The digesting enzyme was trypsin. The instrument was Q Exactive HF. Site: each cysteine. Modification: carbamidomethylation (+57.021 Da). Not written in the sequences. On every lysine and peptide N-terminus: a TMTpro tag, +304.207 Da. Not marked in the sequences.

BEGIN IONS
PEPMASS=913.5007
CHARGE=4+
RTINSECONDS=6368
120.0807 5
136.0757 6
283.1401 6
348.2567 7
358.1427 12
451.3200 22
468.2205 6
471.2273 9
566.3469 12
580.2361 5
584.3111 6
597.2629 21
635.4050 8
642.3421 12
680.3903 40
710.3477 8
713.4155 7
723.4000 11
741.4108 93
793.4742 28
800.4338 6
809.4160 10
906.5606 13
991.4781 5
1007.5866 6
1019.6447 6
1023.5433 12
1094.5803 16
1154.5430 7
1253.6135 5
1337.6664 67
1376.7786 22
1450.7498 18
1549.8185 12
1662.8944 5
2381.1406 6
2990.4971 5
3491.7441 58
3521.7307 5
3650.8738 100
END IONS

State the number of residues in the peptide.
28 residues long.

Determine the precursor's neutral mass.
Subtract 1.00728 from the m/z and multiply the result by 4: 3649.974 Da.

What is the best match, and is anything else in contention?
SYSVPGQANEIVLLEAGLEPMELLINDK
Posterior probability: 99%

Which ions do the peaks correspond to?
741.4108 → b4
1337.6664 → b10
680.3903 → y3
793.4742 → y4
1376.7786 → y9
451.3200 → y1
597.2629 → PGQANE internal
1450.7498 → b11
1094.5803 → b8
906.5606 → y5
642.3421 → b3
1549.8185 → b12
566.3469 → y2
1023.5433 → b7
358.1427 → EPM internal
723.4000 → b4-H2O
471.2273 → LEPM internal
713.4155 → a4
584.3111 → PMELL internal
1019.6447 → y6
136.0757 → immonium Y
283.1401 → PGQ internal
468.2205 → PGQAN internal
1662.8944 → b13

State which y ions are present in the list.
y1, y2, y3, y4, y5, y6 and y9.

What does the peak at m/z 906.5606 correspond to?
At m/z 906.5606: y5, corresponding to the last 5 residues (LINDK), charge 1+.